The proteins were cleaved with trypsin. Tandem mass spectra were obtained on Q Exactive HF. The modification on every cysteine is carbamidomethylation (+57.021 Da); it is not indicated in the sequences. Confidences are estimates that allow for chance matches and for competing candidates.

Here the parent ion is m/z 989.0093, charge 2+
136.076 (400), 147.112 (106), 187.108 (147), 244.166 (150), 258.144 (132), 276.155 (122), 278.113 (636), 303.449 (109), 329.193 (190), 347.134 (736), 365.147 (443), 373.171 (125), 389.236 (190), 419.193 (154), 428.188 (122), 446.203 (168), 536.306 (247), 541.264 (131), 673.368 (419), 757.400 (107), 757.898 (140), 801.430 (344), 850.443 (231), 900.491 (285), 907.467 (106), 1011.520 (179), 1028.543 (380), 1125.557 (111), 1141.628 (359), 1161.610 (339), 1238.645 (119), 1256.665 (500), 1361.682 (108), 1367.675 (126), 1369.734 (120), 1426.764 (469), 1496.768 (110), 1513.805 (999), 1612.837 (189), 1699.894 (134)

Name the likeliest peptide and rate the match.
YNSVSGLDIQVQHFLEK - very strong

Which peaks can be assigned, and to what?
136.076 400 immonium Y
147.112 106 y1+
187.108 147 int SV
244.166 150 unassigned
258.144 132 y2-H2O+
276.155 122 y2+
278.113 636 b2+
303.449 109 unassigned
329.193 190 unassigned
347.134 736 b3-H2O+
365.147 443 b3+
373.171 125 int SGLD
389.236 190 y3+
419.193 154 unassigned
428.188 122 unassigned
446.203 168 b4-H2O+
536.306 247 y4+
541.264 131 unassigned
673.368 419 y5+
757.400 107 y13++
757.898 140 y13++ isotope
801.430 344 y6+
850.443 231 y15++
900.491 285 y7+
907.467 106 y16++
1011.520 179 y8-NH3+
1028.543 380 y8+
1125.557 111 unassigned
1141.628 359 y9+
1161.610 339 unassigned
1238.645 119 y10-H2O+
1256.665 500 y10+
1361.682 108 unassigned
1367.675 126 unassigned
1369.734 120 y11+
1426.764 469 y12+
1496.768 110 y13-NH3+
1513.805 999 y13+
1612.837 189 unassigned
1699.894 134 y15+

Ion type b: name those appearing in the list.
b2 and b3.

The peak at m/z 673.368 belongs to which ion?
m/z 673.368 corresponds to y5+, i.e. the last 5 residues (HFLEK), charge 1+.

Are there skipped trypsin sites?
Missed sites: 0.

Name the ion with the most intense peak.
m/z 1513.805 corresponds to y13+, i.e. the last 13 residues (SGLDIQVQHFLEK), charge 1+.